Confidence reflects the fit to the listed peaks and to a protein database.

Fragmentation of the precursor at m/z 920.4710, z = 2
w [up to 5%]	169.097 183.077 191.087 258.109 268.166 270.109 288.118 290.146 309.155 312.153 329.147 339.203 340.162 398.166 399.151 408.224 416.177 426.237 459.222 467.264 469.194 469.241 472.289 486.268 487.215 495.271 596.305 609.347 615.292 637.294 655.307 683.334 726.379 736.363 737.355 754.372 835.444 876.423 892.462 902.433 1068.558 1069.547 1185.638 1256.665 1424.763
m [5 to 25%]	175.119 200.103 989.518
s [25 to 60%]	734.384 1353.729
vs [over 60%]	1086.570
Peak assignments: y(1) +R 175.119, y(4) +PVT 472.289, y(5) +H 609.347, y(7) +PE 835.444, y(8) +G 892.462, y(9) +P 989.518, y(10) +P 1086.570, y(11) +V 1185.638, y(12) +A 1256.665, y(13) +P 1353.729, y(14) +A 1424.763, b(2) +AQ 200.103, b(3) +E 329.147, b(4) +S 416.177, b(5) +A 487.215, b(7) +PA 655.307, b(8) +V 754.372, y(10)-18 1068.558, y(10)-17 1069.547, b(2)-17 183.077, b(4)-18 398.166, b(4)-17 399.151, b(7)-18 637.294, b(8)-18 736.363, a(5) 459.222, a(8) 726.379, internal AP 169.097, internal QE 258.109, internal PAV 268.166, internal ESA-18 270.109, internal ESA 288.118, internal APAV 339.203, internal PPGPEH 615.292
Match: AQESAPAVPPGPEHPVTR 0.99
PTMs: none
Formula: C80H126N24O26
Intensity explained: 80%
Bond coverage: 13 of 17
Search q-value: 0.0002
Source protein: Phthiocerol synthesis polyketide synthase type I PpsE (ppsE1, A0ABY3YRZ8)
Protein positions: 1064-1081
Protein's organism: Streptomyces rimosus
Observed mass: 1838.927 Da
Order taken from the database: A1-Q2, P12-E13, P15-T17

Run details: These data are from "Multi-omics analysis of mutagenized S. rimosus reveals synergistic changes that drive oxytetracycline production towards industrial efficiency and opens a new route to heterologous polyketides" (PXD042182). Species sampled: Streptomyces rimosus subsp. rimosus. Sample conditions: material: cells. Proteins were cut into peptides with trypsin. The instrument in this experiment was Q Exactive HF. The peak lists were processed by MaxQuant, which moves fragments of known charge to their 1+ m/z.